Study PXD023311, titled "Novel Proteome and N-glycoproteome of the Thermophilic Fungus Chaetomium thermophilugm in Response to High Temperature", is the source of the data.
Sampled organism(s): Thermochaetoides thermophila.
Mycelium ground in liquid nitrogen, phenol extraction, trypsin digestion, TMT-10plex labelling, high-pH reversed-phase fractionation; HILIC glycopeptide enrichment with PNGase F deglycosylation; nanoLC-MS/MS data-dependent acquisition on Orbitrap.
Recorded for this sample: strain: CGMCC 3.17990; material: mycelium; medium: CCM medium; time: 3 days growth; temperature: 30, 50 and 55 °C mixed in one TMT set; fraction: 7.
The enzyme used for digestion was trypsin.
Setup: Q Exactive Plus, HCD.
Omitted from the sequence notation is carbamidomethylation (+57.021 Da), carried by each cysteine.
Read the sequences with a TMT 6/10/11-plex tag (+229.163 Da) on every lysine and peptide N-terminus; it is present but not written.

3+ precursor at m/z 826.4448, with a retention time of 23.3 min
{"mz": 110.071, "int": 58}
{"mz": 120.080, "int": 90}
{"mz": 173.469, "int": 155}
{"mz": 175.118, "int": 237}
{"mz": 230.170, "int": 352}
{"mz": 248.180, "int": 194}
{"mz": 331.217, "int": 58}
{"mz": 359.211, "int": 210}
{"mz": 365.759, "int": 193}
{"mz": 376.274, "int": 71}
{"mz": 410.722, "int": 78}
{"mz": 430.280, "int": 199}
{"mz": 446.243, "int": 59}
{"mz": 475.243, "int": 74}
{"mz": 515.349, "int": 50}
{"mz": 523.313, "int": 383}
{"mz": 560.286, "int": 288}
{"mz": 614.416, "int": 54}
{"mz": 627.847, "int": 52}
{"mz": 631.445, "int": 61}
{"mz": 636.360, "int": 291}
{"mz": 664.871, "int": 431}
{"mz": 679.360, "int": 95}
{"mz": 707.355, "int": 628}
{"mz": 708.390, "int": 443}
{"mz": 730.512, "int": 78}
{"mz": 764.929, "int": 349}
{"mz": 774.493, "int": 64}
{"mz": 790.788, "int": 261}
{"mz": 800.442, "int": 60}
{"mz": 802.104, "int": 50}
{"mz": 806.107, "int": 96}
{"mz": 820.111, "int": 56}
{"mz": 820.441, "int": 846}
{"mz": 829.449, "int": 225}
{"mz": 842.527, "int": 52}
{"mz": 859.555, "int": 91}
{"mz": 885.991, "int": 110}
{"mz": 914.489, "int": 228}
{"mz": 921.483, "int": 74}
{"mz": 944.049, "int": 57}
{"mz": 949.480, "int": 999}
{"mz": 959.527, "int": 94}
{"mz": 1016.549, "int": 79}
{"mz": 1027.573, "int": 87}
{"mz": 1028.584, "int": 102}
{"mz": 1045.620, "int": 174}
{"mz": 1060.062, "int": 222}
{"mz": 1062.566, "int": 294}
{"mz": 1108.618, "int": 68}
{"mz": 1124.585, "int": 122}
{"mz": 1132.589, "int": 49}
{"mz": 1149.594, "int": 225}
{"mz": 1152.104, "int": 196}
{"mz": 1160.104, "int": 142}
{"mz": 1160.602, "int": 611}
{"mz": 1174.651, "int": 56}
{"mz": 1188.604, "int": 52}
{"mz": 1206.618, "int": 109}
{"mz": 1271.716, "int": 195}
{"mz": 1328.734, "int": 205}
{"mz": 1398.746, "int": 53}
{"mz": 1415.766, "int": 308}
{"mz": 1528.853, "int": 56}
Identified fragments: 175.118 = y1+ +R, 631.445 = y3+ +VK, 730.512 = y4+ +V, 365.759 = y4++, 859.555 = y5+ +E, 430.280 = y5++, 1045.620 = y7+ +GE, 523.313 = y7++, 1174.651 = y8+ +E, 1271.716 = y9+ +P, 636.360 = y9++, 1328.734 = y10+ +G, 664.871 = y10++, 1415.766 = y11+ +S, 708.390 = y11++, 1528.853 = y12+ +I, 764.929 = y12++, 829.449 = y13++ +E, 885.991 = y14++ +L, 959.527 = y15++ +F, 1016.549 = y16++ +N, 1060.062 = y17++ +S, 359.211 = b1+ +E, 446.243 = b2+ +S, 560.286 = b3+ +N, 707.355 = b4+ +F, 820.441 = b5+ +L, 949.480 = b6+ +E, 1062.566 = b7+ +I, 1149.594 = b8+ +S, 1206.618 = b9+ +G, 1152.104 = b17++, 515.349 = y2-NH3+, 614.416 = y3-NH3+, 842.527 = y5-NH3+, 1028.584 = y7-NH3+, 627.847 = y9-NH3++, 1398.746 = y11-NH3+, 1188.604 = b9-H2O+, 331.217 = a1+, 679.360 = a4+, 921.483 = a6+, 120.080 = imm F, 230.170 = cleaved tag
Matches:
- ESNFLEISGPEGEEVVKR	0.99
Modifications: only the fixed ones
Formula: C103[13C]8H179N25[15N]2O36
Calculated monoisotopic mass: 2476.3215 Da
Error: -3.6 ppm
Matched intensity: 78%
Bond coverage: 15 of 17
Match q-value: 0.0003
Protein's organism: Chaetomium thermophilum
Neutral mass: 2476.313 Da